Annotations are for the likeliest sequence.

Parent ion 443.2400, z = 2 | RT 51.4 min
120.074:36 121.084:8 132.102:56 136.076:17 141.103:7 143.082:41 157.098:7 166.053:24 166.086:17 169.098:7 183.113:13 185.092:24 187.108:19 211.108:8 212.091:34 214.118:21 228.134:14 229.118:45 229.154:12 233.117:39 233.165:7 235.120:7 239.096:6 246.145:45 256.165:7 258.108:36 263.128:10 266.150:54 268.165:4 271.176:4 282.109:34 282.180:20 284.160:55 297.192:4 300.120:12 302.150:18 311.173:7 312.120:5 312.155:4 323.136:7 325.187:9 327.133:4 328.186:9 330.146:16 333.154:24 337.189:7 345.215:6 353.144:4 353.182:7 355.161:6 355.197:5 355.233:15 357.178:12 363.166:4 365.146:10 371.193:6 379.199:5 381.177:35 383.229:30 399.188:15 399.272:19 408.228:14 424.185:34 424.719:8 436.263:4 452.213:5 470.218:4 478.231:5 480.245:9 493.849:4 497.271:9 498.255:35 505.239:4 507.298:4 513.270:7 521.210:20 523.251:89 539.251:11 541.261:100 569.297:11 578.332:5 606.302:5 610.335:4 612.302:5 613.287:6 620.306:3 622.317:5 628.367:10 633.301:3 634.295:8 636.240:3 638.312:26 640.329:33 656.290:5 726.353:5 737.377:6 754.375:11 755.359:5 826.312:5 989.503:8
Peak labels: 132.10 = y1, 246.15 = y2, 345.22 = y3, 628.37 = y6, 143.08 = b2, 258.11 = b3, 355.16 = b4, 541.26 = b6, 640.33 = b7, 754.38 = b8, 228.13 = y2-H2O, 229.12 = y2-NH3, 328.19 = y3-NH3, 424.19 = b5-H2O, 523.25 = b6-H2O, 622.32 = b7-H2O, 513.27 = a6, 266.15 = int. PSV-H2O, 282.11 = int. DPS-H2O, 284.16 = int. PSV, 300.12 = int. DPS, 383.23 = int. PSVV, 399.19 = int. DPSV, 497.27 = int. PSVVN
Proposed sequence: AADPSVVNL, 0.99
PTMs: none
Elemental formula: C38H64N10O14
Calculated monoisotopic mass: 884.4603 Da
Error: +5.8 ppm
Explained intensity: 48%
Bonds covered: 6 of 8
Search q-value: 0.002

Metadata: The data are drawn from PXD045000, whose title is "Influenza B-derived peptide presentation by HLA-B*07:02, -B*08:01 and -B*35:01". Derived from Homo sapiens. The sample: strain: C1R.B*35:01; material: B-lymphoblastoid cells; genotype: transfected with HLA-B*35:01; treatment: uninfected; extract: HLA class I peptides immunopurified with W6/32 antibody; fraction: pool 6. The peptides were analyzed without enzymatic digestion. Measured on Q Exactive.